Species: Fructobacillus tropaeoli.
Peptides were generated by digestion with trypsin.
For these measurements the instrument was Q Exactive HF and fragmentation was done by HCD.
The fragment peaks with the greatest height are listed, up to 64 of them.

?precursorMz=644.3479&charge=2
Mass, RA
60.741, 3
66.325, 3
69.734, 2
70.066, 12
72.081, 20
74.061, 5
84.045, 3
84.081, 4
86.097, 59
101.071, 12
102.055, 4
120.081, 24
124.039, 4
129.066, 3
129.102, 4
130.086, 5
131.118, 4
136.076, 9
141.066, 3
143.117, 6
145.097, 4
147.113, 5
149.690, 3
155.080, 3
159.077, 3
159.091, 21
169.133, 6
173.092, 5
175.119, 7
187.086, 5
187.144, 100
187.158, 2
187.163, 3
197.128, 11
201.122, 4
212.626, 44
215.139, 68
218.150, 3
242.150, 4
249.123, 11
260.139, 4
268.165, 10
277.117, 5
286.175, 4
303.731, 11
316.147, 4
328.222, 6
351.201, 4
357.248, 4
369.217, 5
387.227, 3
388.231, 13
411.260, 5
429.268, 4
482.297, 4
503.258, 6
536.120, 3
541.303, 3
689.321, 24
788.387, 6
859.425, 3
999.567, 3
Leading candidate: TILTAVGEDVNR
Confidence in the match: 99%
Could also be: none
Modified residues: none; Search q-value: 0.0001; Species: Fructobacillus tropaeoli
Fragment matches: V immonium = 72.081 | a1+ = 74.061 | E-H2O immonium = 84.045 | L/I immonium = 86.097 | E immonium = 102.055 | internal TA-CO = 145.097 | internal TA-H2O = 155.080 | internal TA = 173.092 | y1+ = 175.119 | a2+ = 187.144 | b2-H2O+ = 197.128 | b2+ = 215.139 | internal LTA-H2O = 268.165 | internal LTA = 286.175 | b3+ = 328.222 | y3+ = 388.231 | b4-H2O+ = 411.260 | b4+ = 429.268 | b5-H2O+ = 482.297 | y4+ = 503.258 | y6+ = 689.321 | y7+ = 788.387 | y8+ = 859.425